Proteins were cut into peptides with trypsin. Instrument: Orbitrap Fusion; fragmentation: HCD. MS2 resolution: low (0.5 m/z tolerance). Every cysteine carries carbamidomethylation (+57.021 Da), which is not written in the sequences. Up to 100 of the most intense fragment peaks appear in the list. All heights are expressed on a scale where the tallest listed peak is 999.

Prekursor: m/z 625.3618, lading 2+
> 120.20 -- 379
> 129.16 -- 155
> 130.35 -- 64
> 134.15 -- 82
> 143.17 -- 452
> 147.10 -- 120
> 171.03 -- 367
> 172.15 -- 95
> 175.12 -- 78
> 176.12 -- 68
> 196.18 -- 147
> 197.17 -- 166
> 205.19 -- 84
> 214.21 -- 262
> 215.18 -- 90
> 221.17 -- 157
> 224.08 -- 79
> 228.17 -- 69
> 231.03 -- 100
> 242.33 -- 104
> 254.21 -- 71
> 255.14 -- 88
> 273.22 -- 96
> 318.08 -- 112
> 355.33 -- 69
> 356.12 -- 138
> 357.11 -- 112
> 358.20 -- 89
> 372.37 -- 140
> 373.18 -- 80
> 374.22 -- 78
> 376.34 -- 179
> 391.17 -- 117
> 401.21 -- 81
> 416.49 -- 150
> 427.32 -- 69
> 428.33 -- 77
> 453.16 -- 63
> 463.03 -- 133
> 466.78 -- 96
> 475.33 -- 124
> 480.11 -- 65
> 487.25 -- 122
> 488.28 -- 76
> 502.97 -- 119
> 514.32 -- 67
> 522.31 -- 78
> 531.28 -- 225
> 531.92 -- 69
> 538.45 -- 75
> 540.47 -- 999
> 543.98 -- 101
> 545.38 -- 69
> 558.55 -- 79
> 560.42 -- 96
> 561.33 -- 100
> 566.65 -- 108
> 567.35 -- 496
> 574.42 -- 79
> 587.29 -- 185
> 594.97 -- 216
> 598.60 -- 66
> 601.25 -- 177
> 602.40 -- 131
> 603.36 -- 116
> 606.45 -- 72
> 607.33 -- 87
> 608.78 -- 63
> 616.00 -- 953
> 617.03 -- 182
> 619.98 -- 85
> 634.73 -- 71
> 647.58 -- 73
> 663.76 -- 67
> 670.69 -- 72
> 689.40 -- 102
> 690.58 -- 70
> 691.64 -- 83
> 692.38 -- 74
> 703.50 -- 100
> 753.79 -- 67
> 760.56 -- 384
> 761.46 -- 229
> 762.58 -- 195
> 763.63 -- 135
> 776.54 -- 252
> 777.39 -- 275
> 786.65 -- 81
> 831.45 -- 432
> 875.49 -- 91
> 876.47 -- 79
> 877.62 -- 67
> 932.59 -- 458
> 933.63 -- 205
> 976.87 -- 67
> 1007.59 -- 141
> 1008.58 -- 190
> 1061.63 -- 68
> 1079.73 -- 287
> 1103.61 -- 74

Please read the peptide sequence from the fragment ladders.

The precursor appears at m/z 625.3618 with charge 2+; its neutral mass is 1248.709 Da.

y ions read from the C-terminal end; the starting point is water plus a proton (19.018):
y1 147.10: +128.08 = K/Q
y3 376.34: +229.24 = maybe D + N, or K/Q + T; order not shown
y4 475.33: +98.99 = V
y5 574.42: +99.09 = V
y6 703.50: +129.08 = E
y7 760.56: +57.06 = G
y8 831.45: +70.89 = A
y9 932.59: +101.14 = T
y10 1079.73: +147.14 = F
Beyond the last y ion, up to the whole peptide (MH+): 169.99 = maybe A + V, or G + L/I; order not shown

b ladder as read from the N-terminus, with a proton (1.007) as the base:
b2 171.03: +170.02 = maybe A + V, or G + L/I; order not shown
b3 318.08: +147.05 = F
b ion 1103.61: +785.53 = an unread stretch
Mass difference, last b ion to MH+ minus H2O: 128.10 = K/Q

These singly charged ions give only part of the sequence: <170.02>FTAGEVV<229.24>(K/Q).

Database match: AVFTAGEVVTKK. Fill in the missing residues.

The gap of 170.02 is AV, calculated 170.106.
The gap of 229.24 is TK, calculated 229.143.
The peptide's calculated mass is 1248.708 Da.

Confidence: 0.99
Fragment matches: 120.20 (F immonium) | 129.16 (y1-18) | 143.17 (a2) | 147.10 (y1) | 171.03 (b2) | 318.08 (b3) | 376.34 (y3) | 401.21 (b4-18) | 416.49 (y8^2) | 466.78 (y9^2) | 475.33 (y4) | 540.47 (y10^2) | 574.42 (y5) | 616.00 (precursor-18^2) | 703.50 (y6) | 760.56 (y7) | 761.46 (y7 iso1) | 831.45 (y8) | 932.59 (y9) | 933.63 (y9 iso1) | 1061.63 (y10-18) | 1079.73 (y10) | 1103.61 (b11)